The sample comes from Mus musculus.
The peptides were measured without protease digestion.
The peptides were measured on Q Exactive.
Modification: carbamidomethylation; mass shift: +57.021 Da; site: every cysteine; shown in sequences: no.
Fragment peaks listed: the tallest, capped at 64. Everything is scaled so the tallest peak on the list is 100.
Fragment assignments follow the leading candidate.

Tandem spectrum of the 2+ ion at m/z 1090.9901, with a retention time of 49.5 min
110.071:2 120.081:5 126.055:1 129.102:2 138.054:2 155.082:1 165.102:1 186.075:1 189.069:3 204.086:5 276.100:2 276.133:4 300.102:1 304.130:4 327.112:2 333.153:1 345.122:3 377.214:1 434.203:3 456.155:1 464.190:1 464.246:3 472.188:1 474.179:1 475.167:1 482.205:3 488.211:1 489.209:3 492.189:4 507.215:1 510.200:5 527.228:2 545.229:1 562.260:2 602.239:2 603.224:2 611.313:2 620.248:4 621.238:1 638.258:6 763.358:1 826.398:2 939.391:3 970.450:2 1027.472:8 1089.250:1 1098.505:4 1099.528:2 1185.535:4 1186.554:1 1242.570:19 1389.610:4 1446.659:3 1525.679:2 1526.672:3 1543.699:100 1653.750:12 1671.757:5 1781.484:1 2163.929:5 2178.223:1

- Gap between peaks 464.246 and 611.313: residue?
  Observed 147.067, residue mass 147.068, matched to phenylalanine (F).

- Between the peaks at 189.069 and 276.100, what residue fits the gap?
  With a residue mass of 87.032, serine (S) matches the gap of 87.031.

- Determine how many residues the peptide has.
  The peptide has 22 residues.

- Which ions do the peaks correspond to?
  377.214: y3
464.246: y4
611.313: y5
826.398: y7
970.450: y9
1027.472: y10
1098.505: y11
1185.535: y12
1242.570: y13
1446.659: y15
1543.699: y16
1671.757: y17
189.069: b2
276.100: b3
510.200: b5
638.258: b6
939.391: b9
1525.679: y16-H2O
1526.672: y16-NH3
763.358: y16-H2O 2+
1653.750: y17-H2O
345.122: b4-H2O
492.189: b5-H2O
620.248: b6-H2O
621.238: b6-NH3
482.205: a5
155.082: int. PG
276.133: int. FQ
120.081: imm F

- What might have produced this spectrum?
  GMSSFQPGFGSAGGSNTFSRTT (confidence 0.99)

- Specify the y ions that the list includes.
  y3, y4, y5, y7, y9, y10, y11, y12, y13, y15, y16 and y17.

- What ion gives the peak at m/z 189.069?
  That peak, m/z 189.069, is b2: the first 2 residues (GM), charge 1+.

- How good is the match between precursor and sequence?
  Calculation gives m/z 1090.9869, hence an error of +2.9 ppm.